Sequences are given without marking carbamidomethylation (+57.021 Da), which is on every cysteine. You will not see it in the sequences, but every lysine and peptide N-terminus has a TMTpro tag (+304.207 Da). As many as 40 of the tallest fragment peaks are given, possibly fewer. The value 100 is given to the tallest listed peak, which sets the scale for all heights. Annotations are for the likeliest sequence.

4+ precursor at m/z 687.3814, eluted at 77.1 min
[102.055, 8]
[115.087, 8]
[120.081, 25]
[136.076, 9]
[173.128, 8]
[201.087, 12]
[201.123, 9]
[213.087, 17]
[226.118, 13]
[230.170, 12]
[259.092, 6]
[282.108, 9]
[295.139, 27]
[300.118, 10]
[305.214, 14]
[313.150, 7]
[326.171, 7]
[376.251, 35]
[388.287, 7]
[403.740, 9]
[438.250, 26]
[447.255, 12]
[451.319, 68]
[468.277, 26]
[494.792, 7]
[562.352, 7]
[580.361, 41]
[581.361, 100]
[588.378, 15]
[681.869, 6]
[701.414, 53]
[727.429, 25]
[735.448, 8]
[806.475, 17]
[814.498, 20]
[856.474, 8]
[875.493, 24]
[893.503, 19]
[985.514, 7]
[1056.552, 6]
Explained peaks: 102.055 immonium E, 120.081 immonium F, 282.108 PDS-H2O internal, 300.118 PDS internal, 305.214 cleaved tag, 326.171 PLD internal, 376.251 b1+, 451.319 y1+, 588.378 y2+, 681.869 y9++, 701.414 b4+, 735.448 y3+, 806.475 y4+, 814.498 b5+
First choice: APLDLPDSATVADLQEAFHK
Estimated confidence: 0.90
PTMs: only the fixed ones | Calculated mass: 2745.4834 Da | Precursor mass error: +4.7 ppm | Bonds covered: 8 of 19 | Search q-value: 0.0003 | Residues the ladder does not order: P2-D4, P6-V11, A12-E16
Apparently also in the isolation window: YLPQSIAEEFEK [z=3] - 580.361 y2+, 581.361 b2+, 727.429 y3+, 856.474 y4+, 893.503 b5+, 985.514 y5+, 1056.552 y6+

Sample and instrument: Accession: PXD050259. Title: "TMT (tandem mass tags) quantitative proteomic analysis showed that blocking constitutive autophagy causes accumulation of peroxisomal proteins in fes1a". The sample is from Arabidopsis thaliana. Experimental condition: material: seedlings; medium: MS solid medium. Cleaved with trypsin. The mass spectrometer used was Q Exactive HF, with HCD as the fragmentation method.